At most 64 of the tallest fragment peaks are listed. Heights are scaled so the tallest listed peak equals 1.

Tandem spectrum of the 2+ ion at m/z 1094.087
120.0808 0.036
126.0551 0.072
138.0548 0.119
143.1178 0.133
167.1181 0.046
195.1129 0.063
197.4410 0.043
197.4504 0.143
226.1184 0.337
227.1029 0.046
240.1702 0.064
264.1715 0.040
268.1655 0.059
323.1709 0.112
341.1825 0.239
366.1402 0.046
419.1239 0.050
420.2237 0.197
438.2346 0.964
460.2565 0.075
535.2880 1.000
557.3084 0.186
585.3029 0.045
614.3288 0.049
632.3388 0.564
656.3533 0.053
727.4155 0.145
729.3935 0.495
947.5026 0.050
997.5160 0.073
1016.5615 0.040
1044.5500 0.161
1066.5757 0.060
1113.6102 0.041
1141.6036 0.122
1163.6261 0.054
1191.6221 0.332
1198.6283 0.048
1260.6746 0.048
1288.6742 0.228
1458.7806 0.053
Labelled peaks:
* 341.1825 = y3
* 438.2346 = y4
* 535.2880 = y5
* 632.3388 = y6
* 729.3935 = y7
* 268.1655 = b2
* 727.4155 = b7
* 1044.5500 = b10
* 1141.6036 = b11
* 1198.6283 = b12
* 1458.7806 = b14
* 226.1184 = y2-H2O
* 227.1029 = y2-NH3
* 323.1709 = y3-H2O
* 420.2237 = y4-H2O
* 143.1178 = a1
* 240.1702 = a2
* 1016.5615 = a10
* 1113.6102 = a11
* 167.1181 = internal-PP-CO
* 195.1129 = internal-PP
* 460.2565 = internal-PPPPA
* 557.3084 = internal-PPPPPA
* 585.3029 = internal-PYGPGI
* 614.3288 = internal-PPPPPQ
* 120.0808 = F immonium
Suggested sequence: [Carbamidomethyl]-IPPPPPAPYGPGIFPPPPPQP
ID confidence: 45%

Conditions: Sampled organism(s): Homo sapiens. Sample details: material: sputum. Protein cleavage by trypsin. Instrument = Q Exactive HF.